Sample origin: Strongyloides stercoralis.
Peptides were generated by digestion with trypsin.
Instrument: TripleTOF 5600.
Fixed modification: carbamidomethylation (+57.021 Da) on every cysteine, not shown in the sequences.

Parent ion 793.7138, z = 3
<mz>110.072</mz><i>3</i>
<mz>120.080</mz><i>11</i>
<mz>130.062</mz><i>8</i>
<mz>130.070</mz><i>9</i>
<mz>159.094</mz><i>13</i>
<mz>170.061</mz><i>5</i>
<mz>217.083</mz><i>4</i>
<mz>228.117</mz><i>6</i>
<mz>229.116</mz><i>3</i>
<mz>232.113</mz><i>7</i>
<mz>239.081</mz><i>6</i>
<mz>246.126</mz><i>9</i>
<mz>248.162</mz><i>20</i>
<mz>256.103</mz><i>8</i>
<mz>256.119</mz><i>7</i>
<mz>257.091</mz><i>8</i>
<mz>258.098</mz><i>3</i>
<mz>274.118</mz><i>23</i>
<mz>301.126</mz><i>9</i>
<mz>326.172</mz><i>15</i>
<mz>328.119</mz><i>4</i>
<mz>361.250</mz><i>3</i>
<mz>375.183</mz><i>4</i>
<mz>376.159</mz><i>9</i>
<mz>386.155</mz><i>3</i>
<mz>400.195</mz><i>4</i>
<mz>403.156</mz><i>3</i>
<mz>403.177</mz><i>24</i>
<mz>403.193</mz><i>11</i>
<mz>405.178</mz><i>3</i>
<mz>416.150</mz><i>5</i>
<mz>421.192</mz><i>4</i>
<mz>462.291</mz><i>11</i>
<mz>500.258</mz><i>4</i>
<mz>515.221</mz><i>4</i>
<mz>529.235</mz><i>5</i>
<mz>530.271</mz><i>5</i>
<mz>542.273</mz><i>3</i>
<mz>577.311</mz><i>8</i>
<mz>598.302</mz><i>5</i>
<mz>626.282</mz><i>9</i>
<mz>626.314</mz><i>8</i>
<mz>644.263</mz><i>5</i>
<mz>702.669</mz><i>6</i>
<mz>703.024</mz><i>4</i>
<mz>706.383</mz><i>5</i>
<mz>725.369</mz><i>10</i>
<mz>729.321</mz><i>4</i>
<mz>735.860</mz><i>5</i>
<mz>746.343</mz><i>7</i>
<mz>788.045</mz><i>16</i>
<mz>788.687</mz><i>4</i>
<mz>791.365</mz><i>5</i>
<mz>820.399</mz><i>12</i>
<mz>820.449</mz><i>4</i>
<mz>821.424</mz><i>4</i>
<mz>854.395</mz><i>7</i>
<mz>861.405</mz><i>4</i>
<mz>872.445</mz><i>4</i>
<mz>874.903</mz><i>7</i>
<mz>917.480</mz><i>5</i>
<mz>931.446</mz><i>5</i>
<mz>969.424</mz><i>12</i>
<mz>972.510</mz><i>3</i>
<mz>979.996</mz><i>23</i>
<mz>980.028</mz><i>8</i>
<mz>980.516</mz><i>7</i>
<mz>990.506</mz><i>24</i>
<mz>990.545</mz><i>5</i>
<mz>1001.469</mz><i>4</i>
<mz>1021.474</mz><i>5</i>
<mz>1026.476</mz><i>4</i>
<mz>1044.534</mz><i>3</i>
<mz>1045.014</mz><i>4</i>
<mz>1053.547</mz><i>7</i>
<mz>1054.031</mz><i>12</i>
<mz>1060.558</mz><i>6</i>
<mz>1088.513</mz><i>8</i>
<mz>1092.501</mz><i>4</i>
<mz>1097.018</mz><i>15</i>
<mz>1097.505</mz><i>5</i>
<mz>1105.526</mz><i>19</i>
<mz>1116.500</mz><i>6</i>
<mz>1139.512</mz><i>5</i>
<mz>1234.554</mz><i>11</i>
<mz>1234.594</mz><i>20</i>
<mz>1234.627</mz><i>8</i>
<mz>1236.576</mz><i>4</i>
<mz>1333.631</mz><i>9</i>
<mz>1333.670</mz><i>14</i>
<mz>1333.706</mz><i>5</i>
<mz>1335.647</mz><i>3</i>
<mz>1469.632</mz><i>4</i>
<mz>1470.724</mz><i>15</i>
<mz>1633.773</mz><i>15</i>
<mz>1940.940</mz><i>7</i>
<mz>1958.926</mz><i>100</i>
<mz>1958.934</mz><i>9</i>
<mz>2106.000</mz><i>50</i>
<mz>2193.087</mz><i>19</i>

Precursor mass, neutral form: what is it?
2378.120 Da, where the mass equals 3 times (m/z − 1.00728).

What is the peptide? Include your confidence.
WSFPIDYHVEDGINEDTITK
Match confidence: 99%

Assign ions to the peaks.
110.072 Imm-H; 120.080 Imm-F; 159.094 Imm-W; 217.083 internal DT; 246.126 a(2); 248.162 y(2); 256.103 b(2)-H2O; 274.118 b(2); 326.172 internal PID; 361.250 y(3); 400.195 internal YHV; 403.177 b(3)-H2O; 421.192 b(3); 462.291 y(4); 515.221 internal DYHV; 577.311 y(5); 702.669 y(18)+++; 735.860 y(13)++; 746.343 b(6); 788.045 precursor-NH3+++; 820.399 y(7); 874.903 y(15)++; 931.446 y(16)++; 972.510 y(9)-H2O; 990.506 y(9); 1088.513 y(10)-NH3; 1097.018 y(19)++; 1105.526 y(10); 1234.594 y(11); 1333.631 y(12); 1470.724 y(13); 1633.773 y(14); 1940.940 y(17)-H2O; 1958.934 y(17); 2106.000 y(18)